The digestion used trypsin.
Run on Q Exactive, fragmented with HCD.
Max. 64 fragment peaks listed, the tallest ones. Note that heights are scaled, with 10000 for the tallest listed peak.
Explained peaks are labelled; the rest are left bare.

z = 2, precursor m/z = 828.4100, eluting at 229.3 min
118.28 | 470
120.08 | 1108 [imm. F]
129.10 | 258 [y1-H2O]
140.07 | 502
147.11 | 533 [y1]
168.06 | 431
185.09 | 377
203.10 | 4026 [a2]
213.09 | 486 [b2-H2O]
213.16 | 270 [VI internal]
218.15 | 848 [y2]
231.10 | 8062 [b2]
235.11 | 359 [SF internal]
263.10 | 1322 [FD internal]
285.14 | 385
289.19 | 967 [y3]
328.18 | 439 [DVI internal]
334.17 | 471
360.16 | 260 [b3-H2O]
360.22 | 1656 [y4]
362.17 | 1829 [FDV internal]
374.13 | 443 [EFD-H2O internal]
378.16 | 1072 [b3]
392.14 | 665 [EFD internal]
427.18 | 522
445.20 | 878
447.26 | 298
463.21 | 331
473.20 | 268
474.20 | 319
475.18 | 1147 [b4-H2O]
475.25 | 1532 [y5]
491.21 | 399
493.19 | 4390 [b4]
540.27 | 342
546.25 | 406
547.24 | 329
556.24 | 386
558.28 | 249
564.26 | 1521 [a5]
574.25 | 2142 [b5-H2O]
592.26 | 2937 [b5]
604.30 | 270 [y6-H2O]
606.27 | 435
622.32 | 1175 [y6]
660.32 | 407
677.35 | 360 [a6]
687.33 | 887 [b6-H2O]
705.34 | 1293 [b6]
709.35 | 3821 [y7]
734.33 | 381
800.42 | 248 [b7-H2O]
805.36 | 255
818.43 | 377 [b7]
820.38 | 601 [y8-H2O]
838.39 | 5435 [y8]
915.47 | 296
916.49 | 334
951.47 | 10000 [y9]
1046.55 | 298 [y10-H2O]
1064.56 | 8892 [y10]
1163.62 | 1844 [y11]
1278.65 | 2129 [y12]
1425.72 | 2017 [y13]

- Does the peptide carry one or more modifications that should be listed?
  No, there is none to report.

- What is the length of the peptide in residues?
  Length: 15 residues.

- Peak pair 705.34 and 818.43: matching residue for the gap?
  Observed difference: 113.09. Matching residue: leucine or isoleucine (L/I). Residue mass: 113.08.

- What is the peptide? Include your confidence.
  TEFDVILESFDAAAK (99%)

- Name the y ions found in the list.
  y1, y2, y3, y4, y5, y6, y7, y8, y9, y10, y11, y12 and y13.

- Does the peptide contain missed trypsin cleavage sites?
  There are none.

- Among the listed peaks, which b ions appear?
  b2, b3, b4, b5, b6 and b7.